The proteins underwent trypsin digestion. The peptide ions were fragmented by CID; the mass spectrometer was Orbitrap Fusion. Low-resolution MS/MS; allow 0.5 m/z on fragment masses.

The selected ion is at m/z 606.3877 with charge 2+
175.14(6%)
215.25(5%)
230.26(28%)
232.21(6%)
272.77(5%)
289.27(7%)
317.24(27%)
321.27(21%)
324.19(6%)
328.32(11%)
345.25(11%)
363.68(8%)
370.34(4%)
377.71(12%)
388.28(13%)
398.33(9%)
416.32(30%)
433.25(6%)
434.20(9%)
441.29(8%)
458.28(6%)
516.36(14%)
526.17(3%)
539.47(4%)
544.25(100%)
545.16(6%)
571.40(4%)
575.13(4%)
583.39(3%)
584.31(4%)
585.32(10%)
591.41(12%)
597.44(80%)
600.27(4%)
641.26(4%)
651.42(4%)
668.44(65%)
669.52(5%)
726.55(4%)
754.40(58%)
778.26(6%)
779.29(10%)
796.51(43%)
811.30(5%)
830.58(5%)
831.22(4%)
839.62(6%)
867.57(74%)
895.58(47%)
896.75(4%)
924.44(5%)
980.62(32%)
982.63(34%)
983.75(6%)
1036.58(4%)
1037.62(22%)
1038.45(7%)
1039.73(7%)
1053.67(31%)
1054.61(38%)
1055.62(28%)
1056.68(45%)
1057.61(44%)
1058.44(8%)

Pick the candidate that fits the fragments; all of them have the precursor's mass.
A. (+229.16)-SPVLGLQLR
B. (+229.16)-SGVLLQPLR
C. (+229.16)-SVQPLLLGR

Answer: C

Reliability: 99%
Marked peaks: 175.14 [y1+]; 232.21 [y2+]; 289.27 [a1+]; 317.24 [b1+]; 345.25 [y3+]; 388.28 [a2+]; 398.33 [b2-H2O+]; 416.32 [b2+]; 441.29 [y4-NH3+]; 458.28 [y4+]; 516.36 [a3+]; 544.25 [b3+]; 545.16 [b3+ iso1]; 571.40 [y5+]; 597.44 [p-H2O++]; 641.26 [b4+]; 651.42 [y6-NH3+]; 668.44 [y6+]; 669.52 [y6+ iso1]; 726.55 [a5+]; 754.40 [b5+]; 796.51 [y7+]; 839.62 [a6+]; 867.57 [b6+]; 895.58 [y8+]; 896.75 [y8+ iso1]; 980.62 [b7+]; 1037.62 [b8+]; 1038.45 [b8+ iso1]